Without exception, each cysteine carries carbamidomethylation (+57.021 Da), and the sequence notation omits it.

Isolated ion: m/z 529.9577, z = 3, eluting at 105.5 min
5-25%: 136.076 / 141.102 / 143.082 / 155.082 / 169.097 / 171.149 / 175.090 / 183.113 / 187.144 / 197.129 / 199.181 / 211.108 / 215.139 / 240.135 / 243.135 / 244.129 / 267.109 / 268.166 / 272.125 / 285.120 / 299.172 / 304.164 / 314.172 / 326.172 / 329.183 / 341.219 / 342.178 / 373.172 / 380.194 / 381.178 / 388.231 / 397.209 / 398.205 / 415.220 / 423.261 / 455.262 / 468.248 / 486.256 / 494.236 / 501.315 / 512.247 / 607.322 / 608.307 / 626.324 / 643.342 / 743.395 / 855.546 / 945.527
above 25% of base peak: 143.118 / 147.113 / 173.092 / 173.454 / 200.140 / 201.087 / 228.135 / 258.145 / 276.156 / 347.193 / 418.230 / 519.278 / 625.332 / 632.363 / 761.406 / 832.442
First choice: ININSTIAELTAAEK, 99%
Backbone bonds with an ion: 12 of 14
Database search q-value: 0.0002
Neutral mass: 1586.851 Da
Residues whose order the peaks leave open: I1-N2, S5-T6
Peak assignments: 519.278 (y5), 228.135 (b2), 832.442 (y8), 632.363 (y6), 347.193 (y3), 418.230 (y4), 761.406 (y7), 201.087 (int. AE), 147.113 (y1), 173.092 (int. TA), 276.156 (y2), 200.140 (a2), 258.145 (y2-H2O), 625.332 (b6-H2O), 341.219 (b3), 244.129 (int. TAA), 215.139 (int. TI), 743.395 (y7-H2O), 643.342 (b6), 197.129 (int. TI-H2O), 455.262 (b4), 187.144 (int. TI-CO), 342.178 (int. NIN), 314.172 (int. IAE), 373.172 (int. TAAE), 211.108 (b2-NH3), 415.220 (int. TIAE), 143.082 (int. AA), 272.125 (int. AAE), 155.082 (int. TA-H2O), 945.527 (y9), 329.183 (y3-H2O), 243.135 (int. EL)

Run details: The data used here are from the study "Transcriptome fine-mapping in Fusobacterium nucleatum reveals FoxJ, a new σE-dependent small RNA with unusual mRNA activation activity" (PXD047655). Species of origin: Fusobacterium nucleatum subsp. nucleatum ATCC 23726. Experimental condition: strain: ATCC 23726; material: cells; genome: NZ_CP028109.1. Protease: trypsin. Note that the data were acquired on Orbitrap Fusion with HCD fragmentation.